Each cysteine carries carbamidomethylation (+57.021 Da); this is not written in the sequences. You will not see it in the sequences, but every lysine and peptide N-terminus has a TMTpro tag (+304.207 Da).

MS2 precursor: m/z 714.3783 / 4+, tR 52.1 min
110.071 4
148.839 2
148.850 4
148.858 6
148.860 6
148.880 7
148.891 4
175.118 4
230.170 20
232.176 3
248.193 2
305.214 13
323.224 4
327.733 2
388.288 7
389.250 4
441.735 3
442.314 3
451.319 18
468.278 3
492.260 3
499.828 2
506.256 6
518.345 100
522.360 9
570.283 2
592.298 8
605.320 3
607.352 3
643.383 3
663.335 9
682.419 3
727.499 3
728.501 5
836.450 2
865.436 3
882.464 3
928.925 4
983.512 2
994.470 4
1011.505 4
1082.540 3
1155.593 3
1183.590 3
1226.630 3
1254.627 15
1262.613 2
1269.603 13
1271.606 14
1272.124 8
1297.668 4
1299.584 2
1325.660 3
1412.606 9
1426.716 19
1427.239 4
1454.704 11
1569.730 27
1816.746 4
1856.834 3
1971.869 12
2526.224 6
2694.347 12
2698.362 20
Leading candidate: YREEEATAAEDTADDKK, confident
Modifications: only the fixed ones | Formula: C103[13C]21H199N25[15N]6O44 | Calculated mass: 2853.4814 Da | Error: +0.9 ppm | Source protein: Beta-catenin-like protein 1 (Ctnnbl1, Q9CWL8) | Stretches of unproven order: R2-E4, T12-D14
Peak identities: [(451.319, "y1"), (442.314, "y2++"), (499.828, "y3++"), (643.383, "y6++"), (836.450, "y10++"), (468.278, "b1"), (882.464, "b4"), (441.735, "b4++"), (1011.505, "b5"), (506.256, "b5++"), (1082.540, "b6"), (1183.590, "b7"), (592.298, "b7++"), (1254.627, "b8"), (1325.660, "b9"), (663.335, "b9++"), (1454.704, "b10"), (1569.730, "b11"), (1856.834, "b14"), (928.925, "b14++"), (1971.869, "b15"), (607.352, "b2-NH3"), (865.436, "b4-NH3"), (994.470, "b5-NH3"), (983.512, "a5"), (1155.593, "a7"), (1226.630, "a8"), (1297.668, "a9"), (1426.716, "a10"), (305.214, "tag ion")]

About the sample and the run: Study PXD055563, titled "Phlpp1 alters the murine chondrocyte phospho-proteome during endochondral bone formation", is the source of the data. The sample was sourced from Mus musculus. Sample details: material: chondrocytes; extract: total protein (unenriched); fraction: 04. Digestion: trypsin. Spectra were acquired on Orbitrap Fusion Lumos.